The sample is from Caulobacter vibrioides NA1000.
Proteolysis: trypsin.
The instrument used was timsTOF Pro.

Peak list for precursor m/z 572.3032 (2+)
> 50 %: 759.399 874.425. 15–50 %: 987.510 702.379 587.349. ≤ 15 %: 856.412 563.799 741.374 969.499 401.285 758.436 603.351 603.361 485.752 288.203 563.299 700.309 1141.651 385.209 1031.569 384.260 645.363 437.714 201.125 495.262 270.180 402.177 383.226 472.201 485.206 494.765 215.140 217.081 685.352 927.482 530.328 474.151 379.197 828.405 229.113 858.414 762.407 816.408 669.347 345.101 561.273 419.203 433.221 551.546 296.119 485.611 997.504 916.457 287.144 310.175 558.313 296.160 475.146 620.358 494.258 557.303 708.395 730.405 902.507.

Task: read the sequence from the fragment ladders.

For the precursor at m/z 572.3032 in charge state 2+, the neutral mass is 1142.592 Da.

From a start of water plus a proton (19.018), the y ions read from the C-terminal end:
y2 288.203: +269.185 = a mass that would fit L/I + R
y3 401.285: +113.082 = L/I
y4 530.328: +129.043 = E
y5 587.349: +57.021 = G
y6 702.379: +115.030 = a mass that would fit D
y7 759.399: +57.020 = G
y8 874.425: +115.026 = D
y9 987.510: +113.085 = L/I
Intact peptide (MH+) less the final y ion: 156.09 = a mass that would fit R, or G + V

We read the b series from the N-terminus, starting from a proton (1.007):
b(n) 270.180: +269.173 = a mass that would fit L/I + R
b(n) 385.209: +115.029 = D
b(n) 856.412: +471.203 = a gap (residues unknown)
b(n) 969.499: +113.087 = L/I
Interval from the last b ion to the full peptide (MH+ less H2O): 156.09 = R

From these steps alone: <156.09>LDG<115.030>GELLR. Leu and Ile weigh the same, so both are written L.

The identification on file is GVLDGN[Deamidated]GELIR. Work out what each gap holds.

156.09 = GV (calculated 156.090)
115.030 = N[Deamidated] (calculated 115.027)
The whole peptide comes to 1142.593 Da, against 1142.592 measured.

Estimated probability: 99%
Matched peaks: 270.180 b3; 288.203 y2; 345.101 internal DGN[Deamidated]G; 384.260 y3-NH3; 385.209 b4; 401.285 y3; 437.714 y8^2; 485.752 y9-NH3^2; 494.258 y9^2; 530.328 y4; 563.299 parent-H2O^2; 587.349 y5; 685.352 y6-NH3; 702.379 y6; 759.399 y7; 828.405 a9; 856.412 b9; 874.425 y8; 969.499 b10; 987.510 y9